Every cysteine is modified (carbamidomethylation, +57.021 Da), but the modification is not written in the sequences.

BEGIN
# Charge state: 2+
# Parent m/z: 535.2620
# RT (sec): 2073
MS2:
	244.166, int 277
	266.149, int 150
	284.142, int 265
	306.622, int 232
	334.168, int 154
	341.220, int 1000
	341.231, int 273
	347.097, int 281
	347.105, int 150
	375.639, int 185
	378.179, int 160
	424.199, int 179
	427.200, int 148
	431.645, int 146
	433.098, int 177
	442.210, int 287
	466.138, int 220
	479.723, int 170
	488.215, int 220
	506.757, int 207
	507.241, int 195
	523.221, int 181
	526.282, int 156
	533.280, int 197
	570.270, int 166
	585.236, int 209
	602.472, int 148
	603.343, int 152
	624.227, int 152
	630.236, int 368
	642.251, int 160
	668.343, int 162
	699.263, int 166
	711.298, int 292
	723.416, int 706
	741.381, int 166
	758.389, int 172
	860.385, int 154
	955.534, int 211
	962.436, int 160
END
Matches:
1. CGEPWVPPK: 98%
Error: +3.0 ppm | Share of listed intensity explained: 31% | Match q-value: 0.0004
Marked peaks:
  244.17 y2
  341.22 y3
  347.11 b3
  630.24 b5
  711.30 b6-H2O
  723.42 y6

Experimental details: The proteins had been digested by trypsin. The measurements were made on timsTOF Pro.